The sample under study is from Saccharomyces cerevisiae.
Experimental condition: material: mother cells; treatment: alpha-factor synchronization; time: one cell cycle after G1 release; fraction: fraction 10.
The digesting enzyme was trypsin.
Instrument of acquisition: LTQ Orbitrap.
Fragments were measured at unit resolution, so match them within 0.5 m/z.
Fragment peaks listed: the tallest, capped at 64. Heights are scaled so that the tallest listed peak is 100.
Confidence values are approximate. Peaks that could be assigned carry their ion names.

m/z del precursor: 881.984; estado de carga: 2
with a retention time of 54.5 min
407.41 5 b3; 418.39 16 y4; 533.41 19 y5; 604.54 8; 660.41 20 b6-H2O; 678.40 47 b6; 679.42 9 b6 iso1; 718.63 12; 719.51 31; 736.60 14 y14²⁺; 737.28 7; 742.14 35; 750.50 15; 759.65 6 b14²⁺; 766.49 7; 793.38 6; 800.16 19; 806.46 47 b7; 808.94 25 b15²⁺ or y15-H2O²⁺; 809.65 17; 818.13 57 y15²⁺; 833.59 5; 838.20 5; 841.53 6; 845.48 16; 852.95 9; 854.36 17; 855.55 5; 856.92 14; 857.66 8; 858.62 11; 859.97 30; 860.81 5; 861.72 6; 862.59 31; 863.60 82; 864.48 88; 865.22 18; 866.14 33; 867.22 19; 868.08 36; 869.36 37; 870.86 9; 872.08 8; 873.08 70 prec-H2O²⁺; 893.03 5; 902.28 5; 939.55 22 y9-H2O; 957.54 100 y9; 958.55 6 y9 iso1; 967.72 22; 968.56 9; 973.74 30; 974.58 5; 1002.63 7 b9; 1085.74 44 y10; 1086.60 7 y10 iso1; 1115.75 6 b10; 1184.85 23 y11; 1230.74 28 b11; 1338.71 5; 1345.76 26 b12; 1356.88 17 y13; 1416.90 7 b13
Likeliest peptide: KYDTAVKPVIDDATVK
Chance of being right: 99%
PTMs: none; Matched intensity: 46%; Bond coverage: 12 of 15; Precursor neutral mass: 1761.953 Da; Stretches of unproven order: T4-A5, P8-V9, V15-K16